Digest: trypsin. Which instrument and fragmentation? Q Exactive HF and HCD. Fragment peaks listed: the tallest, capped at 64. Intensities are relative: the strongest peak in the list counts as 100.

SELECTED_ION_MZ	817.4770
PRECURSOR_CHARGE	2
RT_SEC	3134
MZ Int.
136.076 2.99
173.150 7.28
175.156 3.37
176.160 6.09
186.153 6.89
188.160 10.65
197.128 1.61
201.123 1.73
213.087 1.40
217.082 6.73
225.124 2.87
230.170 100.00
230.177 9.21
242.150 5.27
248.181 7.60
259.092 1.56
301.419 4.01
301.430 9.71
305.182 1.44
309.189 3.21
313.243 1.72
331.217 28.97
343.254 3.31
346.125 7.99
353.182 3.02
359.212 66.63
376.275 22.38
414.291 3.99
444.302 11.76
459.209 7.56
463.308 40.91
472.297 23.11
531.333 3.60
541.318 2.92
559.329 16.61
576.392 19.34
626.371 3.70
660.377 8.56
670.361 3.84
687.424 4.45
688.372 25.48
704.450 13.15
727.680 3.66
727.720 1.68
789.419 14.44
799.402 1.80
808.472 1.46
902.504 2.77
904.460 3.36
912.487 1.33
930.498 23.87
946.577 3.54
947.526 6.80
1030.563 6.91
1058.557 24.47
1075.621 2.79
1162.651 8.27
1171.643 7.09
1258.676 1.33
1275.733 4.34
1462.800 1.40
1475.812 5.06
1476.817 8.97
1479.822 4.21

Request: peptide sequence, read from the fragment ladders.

Precursor m/z 817.4770 at 2+ works out to 1632.939 Da neutral mass.

y series, C-terminal end first, starting from the mass of water plus a proton (19.018):
y1 376.275: +357.257 = K(+229.16)
y2 463.308: +87.033 = S
y3 576.392: +113.084 = L/I
y4 704.450: +128.058 = Q
y6 946.577: +242.127 = a gap that may be E + L/I (this step gives no order)
y7 1075.621: +129.044 = E
y8 1162.651: +87.030 = S
y9 1275.733: +113.082 = L/I
Interval from the last y ion to the full peptide (MH+): 358.21 = E with the terminal +229.16

b series, read from the N-terminus, starting from a proton (1.007):
b1 359.212: +358.205 = E with the terminal +229.16
b2 472.297: +113.085 = L/I
b3 559.329: +87.032 = S
b4 688.372: +129.043 = E
b6 930.498: +242.126 = a gap that may be E + L/I (this step gives no order)
b7 1058.557: +128.059 = Q
b8 1171.643: +113.086 = L/I
b9 1258.676: +87.033 = S
Interval from the last b ion to the full peptide (MH+ less H2O): 357.26 = K(+229.16)

From these steps alone: (tmt)-ELSE<gap 242.126>QLSK(tmt). L = Leu or Ile.

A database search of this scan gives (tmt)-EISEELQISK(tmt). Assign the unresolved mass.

Gap 242.126 -> EL (242.127)
Calculated mass 1632.934 Da; observed 1632.939 Da.

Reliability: high, 99%
Peaks accounted for:
230.170  tag ion
359.212  b1
463.308  y2
331.217  a1
688.372  b4
1058.557  b7
930.498  b6
472.297  b2
376.275  y1
576.392  y3
559.329  b3
704.450  y4
444.302  a2
660.377  a4
1162.651  y8
346.125  int. SEE
459.209  int. ISEE
1171.643  b8
1030.563  a7
217.082  int. SE
242.150  int. LQ
687.424  y4-NH3
1275.733  y9
670.361  b4-H2O
531.333  a3
946.577  y6
541.318  b3-H2O
1075.621  y7
902.504  a6
799.402  b5-H2O
201.123  int. IS
259.092  int. EE
808.472  prec-H2O 2+
1258.676  b9
912.487  b6-H2O